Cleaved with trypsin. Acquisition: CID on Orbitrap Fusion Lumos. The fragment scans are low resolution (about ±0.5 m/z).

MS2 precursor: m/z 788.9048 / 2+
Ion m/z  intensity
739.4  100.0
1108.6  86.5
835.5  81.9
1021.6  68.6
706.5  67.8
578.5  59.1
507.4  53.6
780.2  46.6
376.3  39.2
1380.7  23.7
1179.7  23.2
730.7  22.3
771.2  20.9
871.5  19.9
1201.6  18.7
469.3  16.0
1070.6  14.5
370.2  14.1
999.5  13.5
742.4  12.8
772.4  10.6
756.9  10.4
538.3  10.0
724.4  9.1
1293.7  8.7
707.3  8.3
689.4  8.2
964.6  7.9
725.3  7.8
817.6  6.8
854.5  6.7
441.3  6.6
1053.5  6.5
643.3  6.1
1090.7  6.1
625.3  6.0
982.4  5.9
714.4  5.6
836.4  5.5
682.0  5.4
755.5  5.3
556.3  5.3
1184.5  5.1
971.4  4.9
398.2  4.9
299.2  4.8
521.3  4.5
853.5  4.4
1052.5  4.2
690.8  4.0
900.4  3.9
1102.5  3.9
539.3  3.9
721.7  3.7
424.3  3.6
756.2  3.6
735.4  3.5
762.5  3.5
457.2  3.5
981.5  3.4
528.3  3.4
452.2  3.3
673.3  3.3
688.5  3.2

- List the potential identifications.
  VPSNASWEQAMK[+229.1629] [confident]

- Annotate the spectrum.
  - 376.3: y1+
- 507.4: y2+
- 578.5: y3+
- 706.5: y4+
- 835.5: y5+
- 1021.6: y6+
- 1108.6: y7+
- 1179.7: y8+
- 1293.7: y9+
- 1380.7: y10+
- 739.4: y11++
- 398.2: b4+
- 469.3: b5+
- 556.3: b6+
- 742.4: b7+
- 871.5: b8+
- 999.5: b9+
- 1070.6: b10+
- 1201.6: b11+
- 688.5: y4-H2O+
- 689.4: y4-NH3+
- 817.6: y5-H2O+
- 1090.7: y7-H2O+
- 730.7: y11-H2O++
- 452.2: b5-NH3+
- 538.3: b6-H2O+
- 724.4: b7-H2O+
- 853.5: b8-H2O+
- 854.5: b8-NH3+
- 981.5: b9-H2O+
- 982.4: b9-NH3+
- 1052.5: b10-H2O+
- 1053.5: b10-NH3+
- 1184.5: b11-NH3+
- 370.2: a4+
- 441.3: a5+
- 528.3: a6+
- 714.4: a7+
- 780.2: precursor-H2O++
- 707.3: y4+ iso1
- 836.4: y5+ iso1

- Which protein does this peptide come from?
  Pre-mRNA-processing factor 40 homolog A (PRPF40A, O75400), residues 409 to 420; number of other genes with the same peptide: 1.

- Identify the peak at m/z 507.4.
  Ion: y2+. m/z: 507.4. Corresponds to the last 2 residues (MK), charge 1+.

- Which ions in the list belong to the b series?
  b4, b5, b6, b7, b8, b9, b10 and b11.